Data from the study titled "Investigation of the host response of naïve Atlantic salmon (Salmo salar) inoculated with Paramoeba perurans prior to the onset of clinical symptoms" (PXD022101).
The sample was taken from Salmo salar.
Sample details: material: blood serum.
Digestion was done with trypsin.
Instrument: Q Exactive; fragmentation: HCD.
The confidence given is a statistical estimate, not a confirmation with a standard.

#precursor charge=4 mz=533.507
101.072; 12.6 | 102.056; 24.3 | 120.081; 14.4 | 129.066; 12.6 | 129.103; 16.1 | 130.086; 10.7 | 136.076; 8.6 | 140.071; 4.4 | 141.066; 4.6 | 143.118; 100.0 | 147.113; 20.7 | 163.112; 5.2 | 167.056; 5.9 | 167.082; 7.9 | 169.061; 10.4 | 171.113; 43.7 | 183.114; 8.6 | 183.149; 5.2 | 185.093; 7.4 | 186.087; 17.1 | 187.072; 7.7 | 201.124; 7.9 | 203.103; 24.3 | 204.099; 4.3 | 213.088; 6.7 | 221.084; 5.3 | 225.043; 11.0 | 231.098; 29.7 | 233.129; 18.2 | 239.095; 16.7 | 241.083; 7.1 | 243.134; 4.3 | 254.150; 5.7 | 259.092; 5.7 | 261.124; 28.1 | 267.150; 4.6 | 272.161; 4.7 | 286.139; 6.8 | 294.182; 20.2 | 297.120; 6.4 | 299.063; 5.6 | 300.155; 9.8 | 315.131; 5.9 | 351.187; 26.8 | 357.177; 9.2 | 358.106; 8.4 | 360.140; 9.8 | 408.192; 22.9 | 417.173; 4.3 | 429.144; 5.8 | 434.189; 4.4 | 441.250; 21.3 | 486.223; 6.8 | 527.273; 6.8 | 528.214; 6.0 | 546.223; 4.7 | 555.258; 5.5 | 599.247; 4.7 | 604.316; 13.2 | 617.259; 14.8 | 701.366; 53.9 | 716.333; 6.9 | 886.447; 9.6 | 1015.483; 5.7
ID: GLEMDAVAVTEEGQPYFFK - 0.99
Chemical formula: C97H143N21O31S; Calculated mass: 2129.9980 Da; Matched intensity: 81%; Residues whose order the peaks leave open: G1-L2, M4-D5, A8-E11, E12-Q14
Annotation: immonium Q = 101.072 | immonium E = 102.056 | immonium F = 120.081 | y1-H2O = 129.103 | y1-NH3 = 130.086 | immonium Y = 136.076 | a2 = 143.118 | y1 = 147.113 | b2 = 171.113 | internal VT-H2O = 183.114 | internal GQ = 186.087 | internal DA = 187.072 | internal VT = 201.124 | internal TE-CO = 203.103 | internal TE-H2O = 213.088 | internal TE = 231.098 | internal PY-CO = 233.129 | internal EE-H2O = 241.083 | internal LE = 243.134 | internal EE = 259.092 | internal PY = 261.124 | a3 = 272.161 | internal DAV = 286.139 | y2 = 294.182 | internal EGQ-H2O = 297.120 | b3 = 300.155 | internal EGQ = 315.131 | y5 2+ = 351.187 | internal DAVA = 357.177 | internal TEE = 360.140 | internal PYF = 408.192 | y3 = 441.250 | b5-H2O = 528.214 | b5 = 546.223 | internal PYFF = 555.258 | b6-H2O = 599.247 | y4 = 604.316 | b6 = 617.259 | y5 = 701.366 | b7 = 716.333 | y8 = 1015.483